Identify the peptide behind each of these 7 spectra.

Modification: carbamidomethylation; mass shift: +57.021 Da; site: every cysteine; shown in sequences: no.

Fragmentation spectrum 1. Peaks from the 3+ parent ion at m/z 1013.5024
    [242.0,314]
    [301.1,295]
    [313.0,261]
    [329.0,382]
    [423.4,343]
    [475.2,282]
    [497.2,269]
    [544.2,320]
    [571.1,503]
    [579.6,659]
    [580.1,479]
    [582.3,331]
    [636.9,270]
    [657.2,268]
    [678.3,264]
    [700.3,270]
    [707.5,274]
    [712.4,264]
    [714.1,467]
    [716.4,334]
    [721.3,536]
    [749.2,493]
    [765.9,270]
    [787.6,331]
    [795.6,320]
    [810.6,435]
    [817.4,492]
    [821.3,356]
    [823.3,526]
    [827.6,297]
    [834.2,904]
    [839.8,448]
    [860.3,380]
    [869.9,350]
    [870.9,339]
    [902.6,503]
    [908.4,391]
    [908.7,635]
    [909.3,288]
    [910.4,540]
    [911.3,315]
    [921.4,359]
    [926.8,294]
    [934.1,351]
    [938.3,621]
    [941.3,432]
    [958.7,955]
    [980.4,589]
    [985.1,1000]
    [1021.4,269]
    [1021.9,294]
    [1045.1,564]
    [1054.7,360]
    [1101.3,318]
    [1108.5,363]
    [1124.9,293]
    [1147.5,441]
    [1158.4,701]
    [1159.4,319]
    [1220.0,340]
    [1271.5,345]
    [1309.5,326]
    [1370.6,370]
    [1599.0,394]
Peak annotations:
* 475.2 = y4
* 544.2 = b5
* 579.6 = b11(2+)
* 821.3 = y8
* 908.4 = y9
* 941.3 = y19(2+)
* 1021.4 = y10
* 1158.4 = b11
* 1159.4 = b11 13C
* 1271.5 = b12
* 1370.6 = b13
Match: TFTGHSGWVNAIVVTSGGM[+15.9949]VISGSSDNTLK
Confidence: high, 90%
Error: +1.3 ppm
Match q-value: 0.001
Organism: Trichodesmium erythraeum

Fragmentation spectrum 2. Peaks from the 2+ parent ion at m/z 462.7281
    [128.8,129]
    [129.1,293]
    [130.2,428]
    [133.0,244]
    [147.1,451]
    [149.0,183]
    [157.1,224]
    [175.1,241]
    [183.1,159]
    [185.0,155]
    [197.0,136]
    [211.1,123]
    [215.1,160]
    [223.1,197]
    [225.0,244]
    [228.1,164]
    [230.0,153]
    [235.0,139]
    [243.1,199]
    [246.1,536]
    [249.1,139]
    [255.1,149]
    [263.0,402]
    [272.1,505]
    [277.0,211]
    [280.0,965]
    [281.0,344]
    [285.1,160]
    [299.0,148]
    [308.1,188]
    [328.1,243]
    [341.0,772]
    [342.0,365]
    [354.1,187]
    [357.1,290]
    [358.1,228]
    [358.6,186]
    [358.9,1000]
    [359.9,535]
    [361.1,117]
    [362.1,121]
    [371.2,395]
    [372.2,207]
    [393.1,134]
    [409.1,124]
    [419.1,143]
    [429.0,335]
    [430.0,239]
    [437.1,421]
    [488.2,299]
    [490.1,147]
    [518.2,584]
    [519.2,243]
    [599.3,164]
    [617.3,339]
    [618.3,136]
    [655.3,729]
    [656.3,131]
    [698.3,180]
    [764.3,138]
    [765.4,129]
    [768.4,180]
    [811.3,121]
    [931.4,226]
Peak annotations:
* 129.1 = y1-H2O
* 133.0 = a1
* 147.1 = y1
* 228.1 = y2-H2O
* 246.1 = y2
* 280.0 = a2
* 308.1 = b2
* 409.1 = a3
* 419.1 = b3-H2O
* 437.1 = b3
* 488.2 = y4
* 599.3 = y5-H2O
* 617.3 = y5
* 618.3 = y5 13C
* 764.3 = y6
Match: CFEIEVK
Confidence: very high, 98%
Error: -0.7 ppm
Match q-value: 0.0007
Organism: Trichodesmium erythraeum

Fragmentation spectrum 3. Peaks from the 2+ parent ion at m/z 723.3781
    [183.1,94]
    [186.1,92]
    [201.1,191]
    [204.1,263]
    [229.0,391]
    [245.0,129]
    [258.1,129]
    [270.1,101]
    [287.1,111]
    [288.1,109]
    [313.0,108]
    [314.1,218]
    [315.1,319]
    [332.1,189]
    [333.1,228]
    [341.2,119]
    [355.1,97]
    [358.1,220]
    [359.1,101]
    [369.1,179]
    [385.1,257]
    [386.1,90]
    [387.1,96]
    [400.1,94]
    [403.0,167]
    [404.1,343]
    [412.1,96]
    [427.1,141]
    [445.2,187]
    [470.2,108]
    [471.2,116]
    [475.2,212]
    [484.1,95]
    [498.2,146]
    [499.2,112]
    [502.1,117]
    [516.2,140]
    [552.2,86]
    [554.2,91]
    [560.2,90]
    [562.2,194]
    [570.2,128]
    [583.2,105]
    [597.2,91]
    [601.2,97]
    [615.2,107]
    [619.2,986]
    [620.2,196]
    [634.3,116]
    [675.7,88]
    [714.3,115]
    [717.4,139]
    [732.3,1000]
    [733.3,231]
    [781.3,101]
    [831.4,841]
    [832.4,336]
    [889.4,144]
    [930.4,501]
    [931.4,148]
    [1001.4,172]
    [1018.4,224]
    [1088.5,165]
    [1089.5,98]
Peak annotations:
* 186.1 = y2-H2O
* 201.1 = a2
* 204.1 = y2
* 229.0 = b2
* 315.1 = y3-H2O
* 333.1 = y3
* 358.1 = b3
* 387.1 = y4-NH3
* 404.1 = y4
* 427.1 = b4-H2O
* 445.2 = b4
* 475.2 = y5
* 498.2 = b5-H2O
* 516.2 = b5
* 562.2 = y6
* 597.2 = b6-H2O
* 601.2 = y7-H2O
* 615.2 = b6
* 619.2 = y7
* 620.2 = y7 13C
* 732.3 = y8
* 733.3 = y8 13C
* 831.4 = y9
* 832.4 = y9 13C
* 930.4 = y10
* 931.4 = y10 13C
* 1001.4 = y11
* 1088.5 = y12
* 1089.5 = y12 13C
Match: LDESAVVLGSAAEGK
Confidence: very high, 99%
Error: +0.5 ppm
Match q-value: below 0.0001
Organism: Trichodesmium erythraeum

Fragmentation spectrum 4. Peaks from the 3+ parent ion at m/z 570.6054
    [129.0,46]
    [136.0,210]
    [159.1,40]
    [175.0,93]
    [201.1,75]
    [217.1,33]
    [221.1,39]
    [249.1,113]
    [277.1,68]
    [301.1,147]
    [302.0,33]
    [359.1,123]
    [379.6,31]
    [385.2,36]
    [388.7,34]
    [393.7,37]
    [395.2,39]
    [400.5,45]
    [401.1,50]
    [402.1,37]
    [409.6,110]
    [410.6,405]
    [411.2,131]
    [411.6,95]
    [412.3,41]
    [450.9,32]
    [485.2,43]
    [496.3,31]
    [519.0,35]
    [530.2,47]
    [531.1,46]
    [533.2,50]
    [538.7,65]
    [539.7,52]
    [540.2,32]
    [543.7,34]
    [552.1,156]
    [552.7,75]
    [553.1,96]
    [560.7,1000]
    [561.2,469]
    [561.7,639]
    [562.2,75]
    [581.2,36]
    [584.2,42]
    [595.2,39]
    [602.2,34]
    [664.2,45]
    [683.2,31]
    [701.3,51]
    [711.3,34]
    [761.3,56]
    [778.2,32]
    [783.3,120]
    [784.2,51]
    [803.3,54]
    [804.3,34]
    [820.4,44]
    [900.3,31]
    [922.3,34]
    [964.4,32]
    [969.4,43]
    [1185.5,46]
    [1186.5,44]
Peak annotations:
* 129.0 = y1-H2O
* 136.0 = Imm-Y
* 249.1 = a2
* 277.1 = b2
* 359.1 = y3
* 485.2 = y9(2+)
* 496.3 = y4
* 664.2 = y6-H2O
* 783.3 = y7
* 784.2 = y7 13C
* 969.4 = y9
* 1185.5 = y11
Match: YLFTSESVTEGHPDK
Confidence: high, 90%
Error: -0.0 ppm
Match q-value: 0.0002
Organism: Trichodesmium erythraeum

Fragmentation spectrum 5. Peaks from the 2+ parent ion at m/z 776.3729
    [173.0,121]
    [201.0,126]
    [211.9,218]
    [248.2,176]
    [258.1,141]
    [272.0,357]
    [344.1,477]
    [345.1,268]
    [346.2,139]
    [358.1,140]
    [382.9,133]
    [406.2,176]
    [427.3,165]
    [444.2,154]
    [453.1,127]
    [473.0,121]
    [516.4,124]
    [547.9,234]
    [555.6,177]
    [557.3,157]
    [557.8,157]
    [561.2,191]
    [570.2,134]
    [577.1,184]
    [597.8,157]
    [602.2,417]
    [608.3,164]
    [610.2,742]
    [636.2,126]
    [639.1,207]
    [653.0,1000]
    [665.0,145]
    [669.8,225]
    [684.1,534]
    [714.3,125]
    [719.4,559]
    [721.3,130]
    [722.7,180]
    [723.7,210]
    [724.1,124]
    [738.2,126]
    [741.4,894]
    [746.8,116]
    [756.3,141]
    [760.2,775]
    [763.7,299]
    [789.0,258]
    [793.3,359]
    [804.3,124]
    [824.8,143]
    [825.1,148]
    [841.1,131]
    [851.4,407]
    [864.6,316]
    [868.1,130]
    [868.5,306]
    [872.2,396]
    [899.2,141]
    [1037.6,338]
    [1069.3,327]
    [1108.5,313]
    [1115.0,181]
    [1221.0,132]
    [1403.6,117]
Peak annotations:
* 173.0 = b2
* 272.0 = b3
* 444.2 = b5
* 636.2 = y5
* 804.3 = y7-NH3
* 899.2 = b10-NH3
* 1037.6 = y9
* 1108.5 = y10
Match: GDVATAESANADRFK
Confidence: high, 90%
Error: -0.8 ppm
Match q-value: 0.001
Organism: Trichodesmium erythraeum

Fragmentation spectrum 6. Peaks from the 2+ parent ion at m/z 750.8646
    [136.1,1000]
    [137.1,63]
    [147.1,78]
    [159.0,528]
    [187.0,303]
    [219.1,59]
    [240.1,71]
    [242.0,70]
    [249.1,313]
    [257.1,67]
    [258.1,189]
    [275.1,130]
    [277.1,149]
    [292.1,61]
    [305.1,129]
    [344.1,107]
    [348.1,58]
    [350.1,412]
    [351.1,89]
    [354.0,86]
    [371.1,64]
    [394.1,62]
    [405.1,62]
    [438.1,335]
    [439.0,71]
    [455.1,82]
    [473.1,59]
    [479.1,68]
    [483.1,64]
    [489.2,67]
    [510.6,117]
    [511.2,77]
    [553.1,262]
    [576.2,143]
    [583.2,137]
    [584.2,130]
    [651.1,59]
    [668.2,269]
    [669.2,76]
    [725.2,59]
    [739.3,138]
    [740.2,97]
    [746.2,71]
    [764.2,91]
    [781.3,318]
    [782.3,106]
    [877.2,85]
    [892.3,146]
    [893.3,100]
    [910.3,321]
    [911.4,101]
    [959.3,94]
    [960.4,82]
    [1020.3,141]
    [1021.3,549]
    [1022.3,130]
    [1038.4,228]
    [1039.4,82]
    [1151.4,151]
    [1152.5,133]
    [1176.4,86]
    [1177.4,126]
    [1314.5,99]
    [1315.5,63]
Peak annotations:
* 136.1 = Imm-Y
* 147.1 = y1
* 159.0 = a2
* 187.0 = b2
* 257.1 = y2-H2O
* 258.1 = y2-NH3
* 275.1 = y2
* 350.1 = b3
* 351.1 = b3 13C
* 438.1 = y3
* 439.0 = y3 13C
* 510.6 = y8-H2O(2+)
* 553.1 = y4
* 576.2 = y9(2+)
* 651.1 = y5-NH3
* 668.2 = y5
* 669.2 = y5 13C
* 764.2 = y6-NH3
* 781.3 = y6
* 782.3 = y6 13C
* 892.3 = y7-H2O
* 910.3 = y7
* 911.4 = y7 13C
* 1020.3 = y8-H2O
* 1021.3 = y8-NH3
* 1022.3 = y8-NH3 13C
* 1038.4 = y8
* 1039.4 = y8 13C
* 1151.4 = y9
* 1152.5 = y9 13C
* 1314.5 = y10
* 1315.5 = y10 13C
Match: SVYLQELDDYQK
Confidence: very high, 99%
Error: +0.2 ppm
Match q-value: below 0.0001
Organism: Trichodesmium erythraeum

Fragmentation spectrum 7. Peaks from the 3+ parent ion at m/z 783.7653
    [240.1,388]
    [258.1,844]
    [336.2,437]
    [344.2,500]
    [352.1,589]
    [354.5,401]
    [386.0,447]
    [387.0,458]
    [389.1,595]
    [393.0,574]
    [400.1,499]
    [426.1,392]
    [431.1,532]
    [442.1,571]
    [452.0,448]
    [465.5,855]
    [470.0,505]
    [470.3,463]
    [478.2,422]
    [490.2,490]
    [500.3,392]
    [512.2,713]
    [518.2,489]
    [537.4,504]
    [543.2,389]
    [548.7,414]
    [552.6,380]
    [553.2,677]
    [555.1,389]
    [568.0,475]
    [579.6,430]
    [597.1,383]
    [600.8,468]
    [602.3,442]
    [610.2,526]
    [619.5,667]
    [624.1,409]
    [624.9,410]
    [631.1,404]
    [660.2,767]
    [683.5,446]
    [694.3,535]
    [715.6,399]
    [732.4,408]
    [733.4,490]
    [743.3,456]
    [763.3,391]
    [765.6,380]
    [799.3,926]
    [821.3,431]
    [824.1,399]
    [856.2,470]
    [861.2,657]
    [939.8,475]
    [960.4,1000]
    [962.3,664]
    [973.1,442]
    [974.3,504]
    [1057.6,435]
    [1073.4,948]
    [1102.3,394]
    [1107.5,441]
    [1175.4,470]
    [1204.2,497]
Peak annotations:
* 389.1 = y3
* 490.2 = y4
* 732.4 = y6
* 743.3 = b7
* 861.2 = y7
* 960.4 = y8
* 1073.4 = y9
* 1102.3 = b20(2+)
Match: ATELLQSALSVYLVELETLEK
Confidence: high, 90%
Error: +0.6 ppm
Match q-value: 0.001
Organism: Trichodesmium erythraeum

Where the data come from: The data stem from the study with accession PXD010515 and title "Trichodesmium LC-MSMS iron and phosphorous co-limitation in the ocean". The analysed material came from Trichodesmium erythraeum IMS101. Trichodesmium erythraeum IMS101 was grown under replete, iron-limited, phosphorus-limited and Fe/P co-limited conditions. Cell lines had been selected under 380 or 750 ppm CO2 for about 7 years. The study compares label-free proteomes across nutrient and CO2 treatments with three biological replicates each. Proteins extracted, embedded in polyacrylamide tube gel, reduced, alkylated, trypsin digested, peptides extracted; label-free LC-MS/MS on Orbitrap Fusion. The sample: strain: IMS101. The proteins were cleaved with trypsin. Analysis was carried out on Orbitrap Fusion. Fragments were measured at unit resolution, so match them within 0.5 m/z.